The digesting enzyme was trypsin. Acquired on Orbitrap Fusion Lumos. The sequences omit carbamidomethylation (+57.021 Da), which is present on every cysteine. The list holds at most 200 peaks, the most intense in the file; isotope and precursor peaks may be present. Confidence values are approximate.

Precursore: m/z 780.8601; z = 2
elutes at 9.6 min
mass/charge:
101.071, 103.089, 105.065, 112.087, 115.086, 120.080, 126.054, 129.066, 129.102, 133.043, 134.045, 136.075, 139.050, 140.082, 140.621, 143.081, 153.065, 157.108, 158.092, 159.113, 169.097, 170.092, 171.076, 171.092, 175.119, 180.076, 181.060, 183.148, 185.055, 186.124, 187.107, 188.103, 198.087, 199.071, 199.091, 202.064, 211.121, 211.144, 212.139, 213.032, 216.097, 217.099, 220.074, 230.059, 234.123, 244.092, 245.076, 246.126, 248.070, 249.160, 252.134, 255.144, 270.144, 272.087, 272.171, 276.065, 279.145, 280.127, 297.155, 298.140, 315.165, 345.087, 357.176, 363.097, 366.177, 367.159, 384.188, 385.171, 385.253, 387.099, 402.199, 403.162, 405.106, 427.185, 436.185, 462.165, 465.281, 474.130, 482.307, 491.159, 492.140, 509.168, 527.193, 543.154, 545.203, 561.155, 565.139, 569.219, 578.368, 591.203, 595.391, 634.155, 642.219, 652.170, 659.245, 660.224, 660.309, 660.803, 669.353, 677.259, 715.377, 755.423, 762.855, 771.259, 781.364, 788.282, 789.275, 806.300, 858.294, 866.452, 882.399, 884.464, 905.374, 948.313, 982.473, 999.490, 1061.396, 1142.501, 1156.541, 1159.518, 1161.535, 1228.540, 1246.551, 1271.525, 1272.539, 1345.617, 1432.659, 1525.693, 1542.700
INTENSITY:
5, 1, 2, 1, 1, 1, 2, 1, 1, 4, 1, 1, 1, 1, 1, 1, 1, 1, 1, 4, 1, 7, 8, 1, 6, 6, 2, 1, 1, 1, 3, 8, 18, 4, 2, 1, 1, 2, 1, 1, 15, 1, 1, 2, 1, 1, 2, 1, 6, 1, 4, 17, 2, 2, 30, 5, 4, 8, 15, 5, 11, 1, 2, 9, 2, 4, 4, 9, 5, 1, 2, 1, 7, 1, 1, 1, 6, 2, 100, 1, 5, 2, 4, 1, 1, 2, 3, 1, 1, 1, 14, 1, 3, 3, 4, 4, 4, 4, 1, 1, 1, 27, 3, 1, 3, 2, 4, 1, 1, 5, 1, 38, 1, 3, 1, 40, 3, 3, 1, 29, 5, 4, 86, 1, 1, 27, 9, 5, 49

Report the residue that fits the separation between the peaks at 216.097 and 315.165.
For a gap of 99.068, the match is valine (V), with residue mass 99.068.

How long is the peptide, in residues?
Its length is 13 residues.

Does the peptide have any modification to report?
No, none.

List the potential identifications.
QSVSCDECIPLPR, 0.99

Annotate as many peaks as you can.
a1 (101.07) | R-NH3 immonium (112.09) | C(cam) immonium (133.04) | C(cam) immonium iso1 (134.05) | y1-H2O (157.11) | y1-NH3 (158.09) | SV-CO internal (159.11) | SV-H2O internal (169.10) | y1 (175.12) | IP-CO internal (183.15) | SV internal (187.11) | a2 (188.10) | b2-H2O (198.09) | b2-NH3 (199.07) | b2-H2O iso1 (199.09) | IP internal (211.14) | b2 (216.10) | b2 iso1 (217.10) | SC-CO internal (220.07) | SC-H2O internal (230.06) | DE internal (245.08) | SC internal (248.07) | y2-NH3 (255.14) | y2 (272.17) | CD internal (276.07) | b3-H2O (297.16) | b3-NH3 (298.14) | b3 (315.17) | SCD-H2O internal (345.09) | SCD internal (363.10) | b4-H2O (384.19) | b4-NH3 (385.17) | y3 (385.25) | b4 (402.20) | ECI internal (403.16) | CDE internal (405.11) | VSCD internal (462.17) | y4-NH3 (465.28) | y4 (482.31) | SCDE internal (492.14) | b5-NH3 (545.20) | CDEC internal (565.14) | y5-NH3 (578.37) | y5 (595.39) | b6-H2O (659.25) | b6-NH3 (660.22) | b6 (677.26) | y6 (755.42) | b7-H2O (788.28) | b7-NH3 (789.28) | b7 (806.30) | y7-H2O (866.45) | y7 (884.46) | b8-H2O (948.31) | y8-NH3 (982.47) | y8 (999.49) | b9-H2O (1061.40) | y9-NH3 (1142.50) | y9 (1159.52) | y10-H2O (1228.54) | y10 (1246.55) | b11-H2O (1271.53) | b11-H2O iso1 (1272.54) | y11 (1345.62) | y12 (1432.66)

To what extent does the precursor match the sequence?
theoretical_mz=780.8609; error=-1.0 ppm.

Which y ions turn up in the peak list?
y1, y2, y3, y4, y5, y6, y7, y8, y9, y10, y11 and y12.

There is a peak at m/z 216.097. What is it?
That peak, m/z 216.097, is b2: the first 2 residues (QS), charge 1+.

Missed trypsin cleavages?
None were missed.